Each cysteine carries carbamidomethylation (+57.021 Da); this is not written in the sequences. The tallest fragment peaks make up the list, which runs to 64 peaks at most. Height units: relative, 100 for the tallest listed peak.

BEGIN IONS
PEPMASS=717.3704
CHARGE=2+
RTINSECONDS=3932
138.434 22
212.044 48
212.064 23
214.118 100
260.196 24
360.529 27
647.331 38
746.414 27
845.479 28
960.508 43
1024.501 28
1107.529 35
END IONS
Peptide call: GGVIM(ox)DVVTAEQAK (highly likely, 90%)
Chemical formula: C60H104N16O22S
Matched intensity: 61%
Bonds covered: 6 of 13
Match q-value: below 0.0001
Observed mass: 1432.726 Da
Stretches of unproven order: G1-V3, T9-K14
Ion assignments: 214.12: b(3), 647.33: y(6), 746.41: y(7), 845.48: y(8), 960.51: y(9), 1107.53: y(10)

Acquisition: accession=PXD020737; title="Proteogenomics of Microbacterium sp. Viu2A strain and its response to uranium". Material from Microbacterium sp. was analysed. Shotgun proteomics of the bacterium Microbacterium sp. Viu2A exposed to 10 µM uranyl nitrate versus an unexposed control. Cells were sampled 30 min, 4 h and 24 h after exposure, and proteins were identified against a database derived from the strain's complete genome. The protease here was trypsin. Acquisition instrument: Q Exactive HF.